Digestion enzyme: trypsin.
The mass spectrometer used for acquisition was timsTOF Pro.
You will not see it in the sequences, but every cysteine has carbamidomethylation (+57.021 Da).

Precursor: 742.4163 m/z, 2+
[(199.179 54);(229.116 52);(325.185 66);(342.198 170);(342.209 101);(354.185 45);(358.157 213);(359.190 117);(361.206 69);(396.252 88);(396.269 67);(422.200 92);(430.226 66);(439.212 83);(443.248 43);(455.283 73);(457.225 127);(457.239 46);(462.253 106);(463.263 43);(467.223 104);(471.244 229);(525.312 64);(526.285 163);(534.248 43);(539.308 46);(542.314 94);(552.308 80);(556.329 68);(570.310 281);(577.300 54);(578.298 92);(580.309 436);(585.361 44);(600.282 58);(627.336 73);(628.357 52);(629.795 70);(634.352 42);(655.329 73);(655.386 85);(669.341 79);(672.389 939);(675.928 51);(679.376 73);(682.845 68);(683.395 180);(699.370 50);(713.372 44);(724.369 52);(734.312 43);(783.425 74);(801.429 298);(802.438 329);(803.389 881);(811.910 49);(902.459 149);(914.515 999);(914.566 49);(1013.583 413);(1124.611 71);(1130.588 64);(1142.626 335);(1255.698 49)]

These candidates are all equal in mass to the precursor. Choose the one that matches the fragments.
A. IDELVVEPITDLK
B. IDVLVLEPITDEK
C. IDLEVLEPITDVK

Choose C, IDLEVLEPITDVK. Totals of matched b and y ions: 8 for A, 3 for B and 14 for C.

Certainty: secure
Ions assigned: b2 (229.116) | b3 (342.198) | int. DLE (358.157) | y3 (361.206) | a4 (443.248) | int. LEVL (455.283) | int. DLEV (457.225) | y4 (462.253) | b4 (471.244) | int. PITDV (526.285) | a5 (542.314) | b5 (570.310) | y11^2+ (628.357) | y6 (672.389) | b6 (683.395) | y7-H2O (783.425) | y7 (801.429) | y8 (914.515) | y9 (1013.583) | y10-H2O (1124.611) | y10 (1142.626) | y11 (1255.698)